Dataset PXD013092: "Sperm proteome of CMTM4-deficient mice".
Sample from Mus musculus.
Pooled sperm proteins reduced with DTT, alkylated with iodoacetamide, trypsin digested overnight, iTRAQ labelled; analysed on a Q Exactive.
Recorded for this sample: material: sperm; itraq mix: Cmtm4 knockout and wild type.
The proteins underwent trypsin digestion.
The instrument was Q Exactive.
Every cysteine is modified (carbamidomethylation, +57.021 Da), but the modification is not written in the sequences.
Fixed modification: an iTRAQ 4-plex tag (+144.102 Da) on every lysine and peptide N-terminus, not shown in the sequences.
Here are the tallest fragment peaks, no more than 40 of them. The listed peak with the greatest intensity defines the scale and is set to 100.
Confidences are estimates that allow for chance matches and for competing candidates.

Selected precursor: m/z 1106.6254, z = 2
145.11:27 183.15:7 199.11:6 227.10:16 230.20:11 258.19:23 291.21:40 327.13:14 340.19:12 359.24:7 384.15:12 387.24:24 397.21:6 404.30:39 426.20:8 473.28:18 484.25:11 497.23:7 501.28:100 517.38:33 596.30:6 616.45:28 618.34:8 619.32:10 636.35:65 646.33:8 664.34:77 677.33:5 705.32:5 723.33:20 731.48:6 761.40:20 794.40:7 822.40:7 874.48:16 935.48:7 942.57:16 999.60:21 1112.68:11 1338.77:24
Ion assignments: 145.11 tag ion | 199.11 internal PE-28 | 227.10 internal PE | 230.20 a1 | 258.19 b1 | 291.21 y1 | 327.13 internal PND | 340.19 internal IPE | 359.24 a2 | 384.15 internal GPND | 387.24 b2 | 397.21 internal PELG | 404.30 y2 | 426.20 internal PNDV | 473.28 a3 | 484.25 b3-17 | 501.28 b3 | 517.38 y3 | 616.45 y4 | 636.35 a4 | 646.33 b4-18 | 664.34 b4 | 731.48 y5 | 761.40 b5 | 874.48 b6 | 942.57 y7 | 999.60 y8 | 1112.68 y9 | 1338.77 y11
Suggested sequence: LENYPIPELGPNDVLLK
Assignment confidence: almost certain, 99%
PTMs: only the fixed ones
Monoisotopic mass: 2211.2395 Da
Precursor mass error: -1.4 ppm
Intensity explained: 89%
Protein match: Sorbitol dehydrogenase (Sord, Q64442)
Neutral mass: 2211.236 Da